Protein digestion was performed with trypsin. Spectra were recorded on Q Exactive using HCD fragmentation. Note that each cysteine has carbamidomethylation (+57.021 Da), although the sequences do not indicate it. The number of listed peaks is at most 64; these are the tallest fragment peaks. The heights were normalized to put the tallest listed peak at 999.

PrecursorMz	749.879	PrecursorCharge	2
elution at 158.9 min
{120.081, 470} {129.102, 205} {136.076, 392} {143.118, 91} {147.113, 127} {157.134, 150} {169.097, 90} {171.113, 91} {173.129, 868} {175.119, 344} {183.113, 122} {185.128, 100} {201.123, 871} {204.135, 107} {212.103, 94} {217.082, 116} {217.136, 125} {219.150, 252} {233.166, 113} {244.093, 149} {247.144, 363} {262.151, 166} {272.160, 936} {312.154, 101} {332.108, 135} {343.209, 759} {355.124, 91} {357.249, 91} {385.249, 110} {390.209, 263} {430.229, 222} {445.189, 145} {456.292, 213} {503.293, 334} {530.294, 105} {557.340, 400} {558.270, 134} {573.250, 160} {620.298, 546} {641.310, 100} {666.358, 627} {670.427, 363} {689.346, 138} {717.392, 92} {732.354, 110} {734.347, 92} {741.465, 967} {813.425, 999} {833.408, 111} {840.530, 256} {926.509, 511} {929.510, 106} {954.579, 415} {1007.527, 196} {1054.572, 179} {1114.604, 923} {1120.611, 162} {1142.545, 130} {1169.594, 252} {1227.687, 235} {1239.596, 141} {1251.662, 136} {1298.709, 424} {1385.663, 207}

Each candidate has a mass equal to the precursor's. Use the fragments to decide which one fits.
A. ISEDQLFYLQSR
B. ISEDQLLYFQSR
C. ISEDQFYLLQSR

The answer is A, ISEDQLFYLQSR. Looking at matched b and y ions, we get 14 for A, 11 for B and 11 for C.

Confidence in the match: confident
Fragment ions: y1 (175.119) | y2 (262.151) | y3 (390.209) | y4 (503.293) | y5 (666.358) | y6 (813.425) | y7 (926.509) | y8 (1054.572) | y9 (1169.594) | y11 (1385.663) | b2 (201.123) | b4 (445.189) | b5 (573.250) | b7 (833.408) | y10-NH3 2+ (641.310) | b2-H2O (183.113) | b3-H2O (312.154) | a2 (173.129) | int SE (217.082) | int DQ (244.093) | int SED (332.108) | F immonium (120.081) | Y immonium (136.076)
Likely interfering peptide: TVAICNVALTIPAR [z=2] - b3 (272.160) | y3 (343.209) | y4 (456.292) | y5 (557.340) | y6 (670.427) | y7 (741.465) | y8 (840.530) | y9 (954.579) | y10 (1114.604) | y11 (1227.687)